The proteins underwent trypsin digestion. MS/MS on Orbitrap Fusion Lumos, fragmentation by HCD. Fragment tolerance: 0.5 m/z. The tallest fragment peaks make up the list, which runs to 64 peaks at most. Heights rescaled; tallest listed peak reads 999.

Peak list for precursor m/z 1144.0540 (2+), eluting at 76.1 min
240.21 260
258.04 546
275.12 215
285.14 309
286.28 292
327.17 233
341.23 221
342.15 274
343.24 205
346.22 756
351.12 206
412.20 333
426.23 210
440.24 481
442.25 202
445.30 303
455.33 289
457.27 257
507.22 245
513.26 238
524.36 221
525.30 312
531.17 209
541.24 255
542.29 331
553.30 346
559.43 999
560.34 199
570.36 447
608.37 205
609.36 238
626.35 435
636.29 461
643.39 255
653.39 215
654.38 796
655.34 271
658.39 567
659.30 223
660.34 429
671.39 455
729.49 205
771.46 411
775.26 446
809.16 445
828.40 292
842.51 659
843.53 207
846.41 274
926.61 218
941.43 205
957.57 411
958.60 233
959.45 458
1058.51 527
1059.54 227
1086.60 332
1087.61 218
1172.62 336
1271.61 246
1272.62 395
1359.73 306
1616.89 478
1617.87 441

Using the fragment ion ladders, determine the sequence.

The 2+ precursor at m/z 1144.0540 corresponds to a neutral mass of 2286.093 Da.

y ladder, starting at 19.018 for water plus a proton, read from the C-terminus:
y2 275.12: +256.10 = maybe K/Q + K/Q
y3 346.22: +71.10 = A
y4 445.30: +99.08 = V
y5 559.43: +114.13 = N
y6 658.39: +98.96 = V
y7 771.46: +113.07 = L/I
y8 842.51: +71.05 = A
y9 957.57: +115.06 = D
y10 1086.60: +129.03 = E
y11 1272.62: +186.02 = W
y12 1359.73: +87.11 = S
y14 1616.89: +257.16 = a gap that may be A + W, or C(+57.02) + P, or E + K/Q, or R + T (this step gives no order)
Final y -> MH+: 670.21 = residues not identified by this step

b ions, from the N-terminus, starting at a proton (1.007):
b? 457.27: +456.26 = residues not identified by this step
b? 570.36: +113.09 = L/I
b? 671.39: +101.03 = T

Together the steps give (456.26 Da)LT(257.16 Da)SWEDALVNVA(256.10 Da), with each open stretch written as its mass. Read L as L or I.

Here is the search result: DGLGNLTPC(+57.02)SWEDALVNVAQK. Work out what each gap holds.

456.26 = DGLGN (calculated 456.197)
257.16 = PC(+57.02) (calculated 257.083)
256.10 = QK (calculated 256.154)
Total: 2286.095 Da calculated, 2286.093 Da from the precursor.

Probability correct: 99%
Peaks accounted for: 258.04 = a3, 275.12 = y2, 346.22 = y3, 440.24 = b5-NH3, 445.30 = y4, 457.27 = b5, 541.24 = y5-H2O, 542.29 = a6 or y5-NH3, 553.30 = b6-NH3, 559.43 = y5, 560.34 = y5 M+1, 570.36 = b6, 643.39 = a7, 653.39 = b7-H2O, 654.38 = b7-NH3, 655.34 = b7-NH3 M+1, 658.39 = y6, 659.30 = y6 M+1, 671.39 = b7, 771.46 = y7, 809.16 = y14²⁺, 842.51 = y8, 843.53 = y8 M+1, 957.57 = y9, 958.60 = y9 M+1, 1058.51 = y19²⁺, 1086.60 = y10, 1087.61 = y10 M+1, 1272.62 = y11, 1359.73 = y12, 1616.89 = y14, 1617.87 = y14 M+1